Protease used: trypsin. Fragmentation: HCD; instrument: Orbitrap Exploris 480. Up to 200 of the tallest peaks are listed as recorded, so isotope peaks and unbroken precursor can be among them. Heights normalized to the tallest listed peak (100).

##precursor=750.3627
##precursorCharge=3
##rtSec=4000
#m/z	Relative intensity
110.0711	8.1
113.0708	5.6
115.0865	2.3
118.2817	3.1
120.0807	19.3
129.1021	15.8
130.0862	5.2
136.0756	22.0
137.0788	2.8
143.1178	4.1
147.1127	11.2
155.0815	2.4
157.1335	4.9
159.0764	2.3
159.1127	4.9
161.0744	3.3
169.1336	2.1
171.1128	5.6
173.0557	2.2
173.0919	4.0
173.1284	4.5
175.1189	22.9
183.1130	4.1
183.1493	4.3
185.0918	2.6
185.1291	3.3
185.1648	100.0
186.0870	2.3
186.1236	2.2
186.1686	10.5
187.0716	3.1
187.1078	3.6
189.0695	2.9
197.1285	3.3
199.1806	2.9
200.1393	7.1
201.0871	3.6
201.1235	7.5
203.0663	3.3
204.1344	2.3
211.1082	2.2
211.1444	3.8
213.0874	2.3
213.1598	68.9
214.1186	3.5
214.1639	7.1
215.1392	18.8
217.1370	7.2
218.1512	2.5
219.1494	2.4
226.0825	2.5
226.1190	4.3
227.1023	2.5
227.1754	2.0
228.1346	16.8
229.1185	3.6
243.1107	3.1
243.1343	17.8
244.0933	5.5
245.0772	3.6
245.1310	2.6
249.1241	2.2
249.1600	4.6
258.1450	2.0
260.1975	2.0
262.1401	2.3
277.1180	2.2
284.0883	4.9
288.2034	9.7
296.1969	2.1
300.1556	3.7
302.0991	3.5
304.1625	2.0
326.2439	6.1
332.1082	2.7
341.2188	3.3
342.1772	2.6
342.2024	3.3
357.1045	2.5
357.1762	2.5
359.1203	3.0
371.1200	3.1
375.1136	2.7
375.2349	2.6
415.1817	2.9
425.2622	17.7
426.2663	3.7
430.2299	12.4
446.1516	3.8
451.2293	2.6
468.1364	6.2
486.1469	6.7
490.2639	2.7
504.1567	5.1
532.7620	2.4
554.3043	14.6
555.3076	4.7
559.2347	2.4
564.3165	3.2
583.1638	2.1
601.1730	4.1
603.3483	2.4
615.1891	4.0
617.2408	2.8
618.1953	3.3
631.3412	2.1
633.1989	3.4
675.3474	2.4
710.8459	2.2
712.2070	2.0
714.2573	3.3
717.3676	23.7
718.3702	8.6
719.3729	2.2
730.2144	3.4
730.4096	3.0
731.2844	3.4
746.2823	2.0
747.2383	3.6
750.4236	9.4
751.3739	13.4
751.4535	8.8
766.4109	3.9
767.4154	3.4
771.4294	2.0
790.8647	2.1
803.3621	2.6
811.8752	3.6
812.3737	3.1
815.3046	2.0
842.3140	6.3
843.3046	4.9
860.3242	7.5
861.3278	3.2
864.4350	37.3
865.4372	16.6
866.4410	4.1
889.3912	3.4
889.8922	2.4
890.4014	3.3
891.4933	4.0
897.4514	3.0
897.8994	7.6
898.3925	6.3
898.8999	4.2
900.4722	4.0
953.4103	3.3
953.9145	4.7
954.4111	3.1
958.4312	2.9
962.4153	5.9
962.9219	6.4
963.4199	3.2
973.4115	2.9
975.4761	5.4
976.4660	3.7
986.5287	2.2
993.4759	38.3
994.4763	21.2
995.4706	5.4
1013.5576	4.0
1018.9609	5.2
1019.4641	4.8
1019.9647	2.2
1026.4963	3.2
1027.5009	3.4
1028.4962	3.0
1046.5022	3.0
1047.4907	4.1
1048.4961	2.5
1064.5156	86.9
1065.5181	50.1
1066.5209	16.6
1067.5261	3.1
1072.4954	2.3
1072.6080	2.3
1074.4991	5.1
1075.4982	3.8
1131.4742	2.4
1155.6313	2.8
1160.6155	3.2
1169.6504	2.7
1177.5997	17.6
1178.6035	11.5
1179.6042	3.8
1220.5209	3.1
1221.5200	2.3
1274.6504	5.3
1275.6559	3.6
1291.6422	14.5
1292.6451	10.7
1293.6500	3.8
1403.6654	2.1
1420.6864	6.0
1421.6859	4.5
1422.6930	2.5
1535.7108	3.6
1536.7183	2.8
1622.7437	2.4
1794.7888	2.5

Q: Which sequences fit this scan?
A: IVIEGDSDENIAEFYEHLR
Reliability: firm, 99%

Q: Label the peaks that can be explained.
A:
* 185.1648 = a_2
* 1064.5156 = y_8
* 213.1598 = b_2
* 1065.5181 = y_8 M+1
* 993.4759 = y_7
* 864.4350 = y_6
* 717.3676 = y_5
* 175.1189 = y_1
* 136.0756 = imm. Y
* 994.4763 = y_7 M+1
* 120.0807 = imm. F
* 215.1392 = int IE-28
* 243.1343 = int IE
* 425.2622 = y_3
* 1177.5997 = y_9
* 228.1346 = int NI
* 865.4372 = y_6 M+1
* 1066.5209 = y_8 M+2
* 554.3043 = y_4
* 1291.6422 = y_10
* 1178.6035 = y_9 M+1
* 1292.6451 = y_10 M+1
* 186.1686 = a_2 M+1
* 288.2034 = y_2
* 718.3702 = y_5 M+1
* 110.0711 = imm. H
* 897.8994 = y_15^2
* 200.1393 = int NI-28
* 214.1639 = b_2 M+1
* 962.9219 = y_16^2 M+1
* 326.2439 = b_3
* 1420.6864 = y_11
* 962.4153 = y_16^2
* 244.0933 = int EN
* 975.4761 = y_7-18
* 1018.9609 = y_17^2
* 157.1335 = int IA-28
* 284.0883 = int EGD-18
* 1019.4641 = y_17^2 M+1
* 953.9145 = y_16-17^2
* 555.3076 = y_4 M+1
* 1421.6859 = y_11 M+1
* 1047.4907 = y_8-17
* 866.4410 = y_6 M+2
* 173.0919 = int AE-28
* 1179.6042 = y_9 M+2
* 446.1516 = int SDEN
* 1293.6500 = y_10 M+2
* 426.2663 = y_3 M+1
* 300.1556 = int IEG
* 811.8752 = y_13^2
* 201.0871 = int AE
* 1535.7108 = y_12
* 245.0772 = int DE
* 302.0991 = int EGD
* 889.3912 = y_15-17^2
* 342.2024 = int VIE
* 890.4014 = y_15-17^2 M+2
* 203.0663 = int DS
* 185.1291 = int IA
* 953.4103 = y_16-18^2
* 963.4199 = y_16^2 M+2
* 187.0716 = int EG
* 1067.5261 = y_8 M+3
* 812.3737 = y_13^2 M+1
* 954.4111 = y_16-17^2 M+1
* 359.1203 = int DEN
* 1046.5022 = y_8-18
* 415.1817 = int IEGD
* 958.4312 = b_9
* 1536.7183 = y_12 M+1
* 137.0788 = imm. Y M+1
* 375.1136 = int GDSD
* 332.1082 = int SDE
* 803.3621 = y_13-17^2
* 1422.6930 = y_11 M+2
* 1048.4961 = y_8-17 M+1
* 357.1762 = int ENI
* 1794.7888 = y_15
* 226.0825 = int EN-18
* 1622.7437 = y_13
* 532.7620 = y_8^2
* 889.8922 = y_15-17^2 M+1
* 159.0764 = int EG-28
* 719.3729 = y_5 M+2
* 710.8459 = y_11^2
* 173.0557 = int GD
* 277.1180 = int EF
* 1019.9647 = y_17^2 M+2
* 249.1241 = int EF-28
* 1403.6654 = y_11-17